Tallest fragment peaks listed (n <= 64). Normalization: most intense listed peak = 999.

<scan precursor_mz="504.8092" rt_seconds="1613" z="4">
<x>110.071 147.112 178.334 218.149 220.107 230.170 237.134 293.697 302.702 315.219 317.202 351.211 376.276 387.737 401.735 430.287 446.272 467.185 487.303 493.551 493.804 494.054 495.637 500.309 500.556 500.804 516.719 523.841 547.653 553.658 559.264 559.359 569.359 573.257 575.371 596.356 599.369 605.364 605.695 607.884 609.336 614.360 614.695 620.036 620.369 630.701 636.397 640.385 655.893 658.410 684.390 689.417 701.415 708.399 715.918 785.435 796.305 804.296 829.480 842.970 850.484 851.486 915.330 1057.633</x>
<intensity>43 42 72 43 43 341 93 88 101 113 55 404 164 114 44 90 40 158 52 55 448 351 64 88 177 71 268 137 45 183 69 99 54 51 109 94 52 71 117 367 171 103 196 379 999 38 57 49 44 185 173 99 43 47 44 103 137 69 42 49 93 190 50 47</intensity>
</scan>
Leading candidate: [TMT6plex]-SIRDTPAK[TMT6plex]NAQK[TMT6plex]
Certainty: confident
Mods: a TMT 6/10/11-plex tag on the N-terminus, a TMT 6/10/11-plex tag on K8 and a TMT 6/10/11-plex tag on K12; Chemical formula: C79[13C]12H157N22[15N]3O25; Calculated mass: 2015.2096 Da; Bonds covered: 10 of 11; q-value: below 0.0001; Species: Homo sapiens; Measured neutral mass: 2015.208 Da
Fragment ions:
cleaved tag: 230.170
b3++: 293.697
b1: 317.202
b4++: 351.211
y1: 376.276
b5++: 401.735
b2: 430.287
y2-NH3: 487.303
parent-H2O++++: 500.309
parent-NH3++++: 500.556
parent-NH3++++ 13C: 500.804
y5++: 523.841
b11+++: 547.653
y6++: 559.359
b3-NH3: 569.359
y3: 575.371
y7-NH3++: 599.369
y7++: 607.884
b8-NH3++: 655.893
y8++: 658.410
b4-NH3: 684.390
y4: 689.417
b4: 701.415
y9++: 715.918
b5-NH3: 785.435

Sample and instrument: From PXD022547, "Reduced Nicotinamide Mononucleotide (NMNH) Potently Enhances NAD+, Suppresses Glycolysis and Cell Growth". The material is from Homo sapiens. Recorded for this sample: material: cultured cells. Enzyme used for proteolysis: trypsin. Instrument: Orbitrap Fusion Lumos; fragmentation: HCD.